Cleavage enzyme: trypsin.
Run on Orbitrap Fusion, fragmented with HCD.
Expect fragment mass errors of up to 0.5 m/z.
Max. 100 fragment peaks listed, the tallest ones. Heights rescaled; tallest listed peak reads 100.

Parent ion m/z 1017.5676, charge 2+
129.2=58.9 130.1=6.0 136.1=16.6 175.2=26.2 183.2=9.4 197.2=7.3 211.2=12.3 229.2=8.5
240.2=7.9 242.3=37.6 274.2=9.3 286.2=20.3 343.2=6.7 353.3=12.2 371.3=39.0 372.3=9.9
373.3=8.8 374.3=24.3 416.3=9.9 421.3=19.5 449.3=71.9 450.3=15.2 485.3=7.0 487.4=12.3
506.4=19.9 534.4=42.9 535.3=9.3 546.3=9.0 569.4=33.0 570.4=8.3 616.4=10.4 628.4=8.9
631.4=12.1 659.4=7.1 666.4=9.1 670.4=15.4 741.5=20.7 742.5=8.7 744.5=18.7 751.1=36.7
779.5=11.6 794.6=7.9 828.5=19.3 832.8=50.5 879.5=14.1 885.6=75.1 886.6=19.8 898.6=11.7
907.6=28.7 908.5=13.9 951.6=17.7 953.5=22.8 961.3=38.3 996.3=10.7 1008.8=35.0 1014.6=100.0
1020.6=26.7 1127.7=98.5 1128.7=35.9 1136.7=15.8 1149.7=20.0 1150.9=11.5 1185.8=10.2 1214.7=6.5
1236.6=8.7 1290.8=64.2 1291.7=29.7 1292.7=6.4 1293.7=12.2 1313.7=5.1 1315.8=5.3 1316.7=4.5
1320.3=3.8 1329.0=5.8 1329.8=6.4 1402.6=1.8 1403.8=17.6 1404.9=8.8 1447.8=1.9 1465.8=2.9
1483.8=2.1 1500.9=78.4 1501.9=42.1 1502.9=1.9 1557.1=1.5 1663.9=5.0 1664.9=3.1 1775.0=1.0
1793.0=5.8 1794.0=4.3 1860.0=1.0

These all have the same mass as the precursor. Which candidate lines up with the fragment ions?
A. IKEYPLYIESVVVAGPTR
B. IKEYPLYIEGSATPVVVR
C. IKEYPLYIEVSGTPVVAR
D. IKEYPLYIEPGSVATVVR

Candidate B. Matching b and y ions: 24 for A, 29 for B, 21 for C and 23 for D.

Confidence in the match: high
Annotated peaks: 175.2 y1, 274.2 y2, 373.3 y3, 569.4 y5, 670.4 y6, 741.5 y7, 828.5 y8, 885.6 y9, 1014.6 y10, 1127.7 y11, 1290.8 y12, 1403.8 y13, 1500.9 y14, 751.1 y14++, 1663.9 y15, 832.8 y15++, 1793.0 y16, 961.3 y17++, 242.3 b2, 371.3 b3, 534.4 b4, 631.4 b5, 744.5 b6, 907.6 b7, 1020.6 b8, 1149.7 b9, 1293.7 b11, 1465.8 b13, 1860.0 b17, 1483.8 y14-NH3, 1775.0 y16-H2O, 353.3 b3-H2O, 1447.8 b13-H2O, 343.2 a3, 506.4 a4, 879.5 a7, 1008.8 prec-H2O++, 136.1 imm Y, 372.3 b3 isotope, 535.3 b4 isotope, 570.4 y5 isotope, 742.5 y7 isotope, 886.6 y9 isotope, 908.5 b7 isotope, 1128.7 y11 isotope, 1291.7 y12 isotope, 1404.9 y13 isotope, 1501.9 y14 isotope, 1664.9 y15 isotope, 1794.0 y16 isotope